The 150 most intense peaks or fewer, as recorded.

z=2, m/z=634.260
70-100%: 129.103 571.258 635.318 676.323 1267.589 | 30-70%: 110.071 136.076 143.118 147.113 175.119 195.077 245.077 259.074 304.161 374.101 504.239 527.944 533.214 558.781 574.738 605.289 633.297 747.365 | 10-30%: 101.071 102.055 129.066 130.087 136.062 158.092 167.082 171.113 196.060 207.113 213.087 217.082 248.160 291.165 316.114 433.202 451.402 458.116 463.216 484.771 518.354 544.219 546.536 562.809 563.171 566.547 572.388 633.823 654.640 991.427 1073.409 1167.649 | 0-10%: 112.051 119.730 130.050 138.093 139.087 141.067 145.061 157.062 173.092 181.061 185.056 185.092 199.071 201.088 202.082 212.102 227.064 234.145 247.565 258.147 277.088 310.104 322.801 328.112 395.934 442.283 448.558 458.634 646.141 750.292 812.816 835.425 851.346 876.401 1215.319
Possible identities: {"EM(+15.99)DEAATAEER": "99%"}
PTMs: oxidation on M2 | Calculated mass: 1266.5034 Da | Matched intensity: 26% | Bond coverage: 9 of 10 | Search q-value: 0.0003 | Order not shown by the fragments: E1-M2
Fragment matches:
mz,ion
102.055,a1
158.092,y1-NH3
175.119,y1
213.087,b2-CH4SO
259.074,b2-H2O
277.088,b2
304.161,y2
316.114,internal-DEA
328.112,b3-CH4SO
374.101,b3-H2O
433.202,y3
504.239,y4
605.289,y5
676.323,y6
747.365,y7
876.401,y8
991.427,y9

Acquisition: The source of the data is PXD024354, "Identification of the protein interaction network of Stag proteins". The sample material stems from Homo sapiens. Protein cleavage by trypsin. The spectra were recorded on Q Exactive. Processing: isotope clusters collapsed and converted to charge 1; other peaks left as measured.